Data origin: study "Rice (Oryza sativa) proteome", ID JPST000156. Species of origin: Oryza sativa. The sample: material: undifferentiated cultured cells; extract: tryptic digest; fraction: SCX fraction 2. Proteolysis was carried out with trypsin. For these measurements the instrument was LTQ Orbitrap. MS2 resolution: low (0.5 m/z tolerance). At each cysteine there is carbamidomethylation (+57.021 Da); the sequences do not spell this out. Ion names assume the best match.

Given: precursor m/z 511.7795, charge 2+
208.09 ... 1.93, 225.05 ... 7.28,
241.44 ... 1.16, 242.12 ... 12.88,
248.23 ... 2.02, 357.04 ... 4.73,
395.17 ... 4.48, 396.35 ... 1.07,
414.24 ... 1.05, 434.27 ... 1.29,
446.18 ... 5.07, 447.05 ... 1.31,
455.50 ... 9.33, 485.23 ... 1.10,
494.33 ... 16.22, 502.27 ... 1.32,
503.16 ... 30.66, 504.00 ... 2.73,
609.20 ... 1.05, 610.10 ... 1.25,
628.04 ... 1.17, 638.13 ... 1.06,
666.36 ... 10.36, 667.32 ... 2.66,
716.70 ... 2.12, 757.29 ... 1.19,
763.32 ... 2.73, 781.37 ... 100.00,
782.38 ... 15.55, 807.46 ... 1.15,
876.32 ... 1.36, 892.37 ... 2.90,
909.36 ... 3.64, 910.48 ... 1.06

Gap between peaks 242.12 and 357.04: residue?
The residue mass of aspartate (D) is 115.03, which matches the gap of 114.92.

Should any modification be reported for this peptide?
No, there is none to report.

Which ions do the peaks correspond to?
m/z 248.23: y2
m/z 395.17: y3
m/z 666.36: y6
m/z 781.37: y7
m/z 909.36: y8
m/z 455.50: y8 2+
m/z 242.12: b2
m/z 357.04: b3
m/z 763.32: y7-H2O
m/z 892.37: y8-NH3
m/z 446.18: y8-H2O 2+
m/z 225.05: b2-NH3
m/z 503.16: precursor-H2O 2+
m/z 396.35: y3 iso1
m/z 667.32: y6 iso1
m/z 782.38: y7 iso1
m/z 910.48: y8 iso1

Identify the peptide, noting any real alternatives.
#1 LQDGTIFTK [99%]

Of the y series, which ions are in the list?
y2, y3, y6, y7 and y8.